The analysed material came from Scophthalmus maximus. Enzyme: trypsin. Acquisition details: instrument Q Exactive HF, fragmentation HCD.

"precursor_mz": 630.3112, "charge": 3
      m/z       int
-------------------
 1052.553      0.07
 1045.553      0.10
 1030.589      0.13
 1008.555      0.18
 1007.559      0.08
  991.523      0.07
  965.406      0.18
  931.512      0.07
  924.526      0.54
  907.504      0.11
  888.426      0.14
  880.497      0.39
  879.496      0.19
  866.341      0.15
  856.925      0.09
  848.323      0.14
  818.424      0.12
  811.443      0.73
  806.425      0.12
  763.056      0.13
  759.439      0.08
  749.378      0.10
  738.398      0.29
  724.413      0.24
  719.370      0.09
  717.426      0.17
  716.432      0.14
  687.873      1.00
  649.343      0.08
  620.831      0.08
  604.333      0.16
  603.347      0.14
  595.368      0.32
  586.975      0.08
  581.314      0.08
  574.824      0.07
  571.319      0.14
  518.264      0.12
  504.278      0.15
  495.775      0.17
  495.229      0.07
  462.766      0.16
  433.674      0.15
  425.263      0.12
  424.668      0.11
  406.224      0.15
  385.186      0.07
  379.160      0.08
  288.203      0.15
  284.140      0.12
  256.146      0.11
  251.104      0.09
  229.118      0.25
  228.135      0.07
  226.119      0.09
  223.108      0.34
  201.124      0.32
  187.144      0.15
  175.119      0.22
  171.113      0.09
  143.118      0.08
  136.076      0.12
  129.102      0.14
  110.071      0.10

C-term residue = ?
R = arginine.

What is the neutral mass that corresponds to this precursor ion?
In daltons, 1887.912, from (m/z − 1.00728) × 3.

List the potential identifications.
IGGM[Oxidation]QM[Oxidation]DTVLSEGLHLR
Match probability: 0.99

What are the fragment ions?
immonium H (110.071), a2 (143.118), b2 (171.113), y1 (175.119), b3 (228.135), y2 (288.203), y7²⁺ (406.224), y3 (425.263), y8²⁺ (462.766), y5 (595.368), y6 (724.413), y13-NH3²⁺ (749.378), y7 (811.443), b8-H2O (848.323), b8 (866.341), y16²⁺ (888.426), y8-NH3 (907.504), y8 (924.526), b9 (965.406)
Probable second peptide in the scan: SYQYLVESIR/2 at m/z 629.33, with b2 (251.104), b3 (379.160), y4 (504.278), y5 (603.347), y6 (716.432), y7 (879.496), y8 (1007.559)